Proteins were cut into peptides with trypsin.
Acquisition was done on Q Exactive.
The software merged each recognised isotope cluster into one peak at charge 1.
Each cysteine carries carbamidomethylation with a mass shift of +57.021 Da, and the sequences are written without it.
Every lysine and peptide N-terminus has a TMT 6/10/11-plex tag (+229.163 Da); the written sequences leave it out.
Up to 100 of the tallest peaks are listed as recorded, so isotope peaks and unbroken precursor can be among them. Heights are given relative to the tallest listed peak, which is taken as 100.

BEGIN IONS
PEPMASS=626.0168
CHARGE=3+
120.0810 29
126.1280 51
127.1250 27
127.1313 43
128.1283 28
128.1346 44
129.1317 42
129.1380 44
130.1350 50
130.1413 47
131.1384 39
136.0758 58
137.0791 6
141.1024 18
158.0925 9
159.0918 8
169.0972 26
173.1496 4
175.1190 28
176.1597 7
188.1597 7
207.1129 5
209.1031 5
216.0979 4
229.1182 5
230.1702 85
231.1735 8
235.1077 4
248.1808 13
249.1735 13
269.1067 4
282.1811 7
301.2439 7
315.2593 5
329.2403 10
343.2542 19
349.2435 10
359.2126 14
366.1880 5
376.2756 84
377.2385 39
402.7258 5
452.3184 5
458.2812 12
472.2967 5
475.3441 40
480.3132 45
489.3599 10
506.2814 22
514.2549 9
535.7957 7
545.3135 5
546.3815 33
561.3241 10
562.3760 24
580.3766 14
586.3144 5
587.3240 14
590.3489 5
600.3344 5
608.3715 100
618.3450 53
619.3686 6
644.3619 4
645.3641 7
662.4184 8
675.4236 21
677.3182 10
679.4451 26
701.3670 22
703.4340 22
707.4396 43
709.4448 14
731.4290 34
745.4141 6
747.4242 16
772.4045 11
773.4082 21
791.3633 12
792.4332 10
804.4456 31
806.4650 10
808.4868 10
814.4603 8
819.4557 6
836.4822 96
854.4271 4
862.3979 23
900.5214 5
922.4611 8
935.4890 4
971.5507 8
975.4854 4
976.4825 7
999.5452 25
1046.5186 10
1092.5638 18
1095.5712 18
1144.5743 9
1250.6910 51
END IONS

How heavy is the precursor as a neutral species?
1875.029 Da = 3 × (m/z − 1.00728).

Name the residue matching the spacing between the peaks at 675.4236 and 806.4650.
Here the gap is 131.0414, a match for methionine (M) with its residue mass of 131.0405.

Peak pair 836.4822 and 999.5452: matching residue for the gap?
The step is 163.0630; tyrosine (Y) has residue mass 163.0633 and matches it.

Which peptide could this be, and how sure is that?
{"LHQVEYAMEAVK": "very strong, 99%"}

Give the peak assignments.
[(608.3715, "b3"), (836.4822, "b5"), (230.1702, "intact tag"), (376.2756, "y1"), (136.0758, "Y immonium"), (126.1280, "tag reporter"), (130.1350, "tag reporter"), (130.1413, "tag reporter"), (480.3132, "b2"), (128.1346, "tag reporter"), (129.1380, "tag reporter"), (127.1313, "tag reporter"), (707.4396, "b4"), (129.1317, "tag reporter"), (475.3441, "y2"), (131.1384, "tag reporter"), (546.3815, "y3"), (128.1283, "tag reporter"), (127.1250, "tag reporter"), (679.4451, "a4"), (999.5452, "b6"), (675.4236, "y4"), (343.2542, "b1"), (580.3766, "a3"), (806.4650, "y5"), (808.4868, "a5"), (231.1735, "intact tag isotope"), (971.5507, "a6"), (535.7957, "b7++"), (137.0791, "Y immonium isotope"), (819.4557, "b5-NH3"), (452.3184, "a2"), (315.2593, "a1")]

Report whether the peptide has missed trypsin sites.
None present.

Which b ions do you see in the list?
b1, b2, b3, b4, b5, b6 and b7.

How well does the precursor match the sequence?
Since the calculated m/z is 626.0183, the error works out to -2.4 ppm.

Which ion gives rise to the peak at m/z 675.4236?
The peak at m/z 675.4236 is assigned to y4, which represents the last 4 residues (EAVK), charge 1+.